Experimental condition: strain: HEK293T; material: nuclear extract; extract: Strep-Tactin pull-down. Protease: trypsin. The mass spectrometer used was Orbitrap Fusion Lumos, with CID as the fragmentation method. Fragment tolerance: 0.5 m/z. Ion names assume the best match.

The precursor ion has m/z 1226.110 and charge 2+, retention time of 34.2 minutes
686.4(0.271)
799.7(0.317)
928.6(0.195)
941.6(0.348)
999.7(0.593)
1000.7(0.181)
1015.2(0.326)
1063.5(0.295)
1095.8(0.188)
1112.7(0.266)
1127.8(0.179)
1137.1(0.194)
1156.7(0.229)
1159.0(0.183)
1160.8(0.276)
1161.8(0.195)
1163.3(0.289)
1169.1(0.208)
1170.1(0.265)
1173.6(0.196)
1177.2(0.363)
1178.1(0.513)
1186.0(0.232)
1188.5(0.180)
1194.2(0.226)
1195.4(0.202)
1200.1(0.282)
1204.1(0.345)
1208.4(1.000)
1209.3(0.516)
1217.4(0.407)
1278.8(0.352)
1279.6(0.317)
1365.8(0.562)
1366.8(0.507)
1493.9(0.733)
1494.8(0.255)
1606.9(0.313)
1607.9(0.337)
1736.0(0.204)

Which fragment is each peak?
686.4	y5
799.7	y6
928.6	y7
941.6	b9-NH3
999.7	y8
1000.7	y8 iso1
1063.5	y18(2+)
1112.7	y19(2+)
1127.8	y9
1156.7	b11-NH3
1173.6	b11
1217.4	precursor-H2O(2+)
1278.8	y10
1279.6	y10 iso1
1365.8	y11
1366.8	y11 iso1
1493.9	y12
1494.8	y12 iso1
1606.9	y13
1607.9	y13 iso1

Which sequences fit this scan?
QVVSSSEQLQSC[Trioxidation]QAEIIELRR [85%]

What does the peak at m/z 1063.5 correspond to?
m/z 1063.5 is y18(2+): the last 18 residues (SSSEQLQSCQAEIIELRR), charge 2+.

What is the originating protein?
Keratin, type I cuticular Ha4 (KRT34, O76011), residues 257 to 277 (not unique: other genes encoding it, 1).

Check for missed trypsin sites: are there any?
1; cleavage was missed after R20.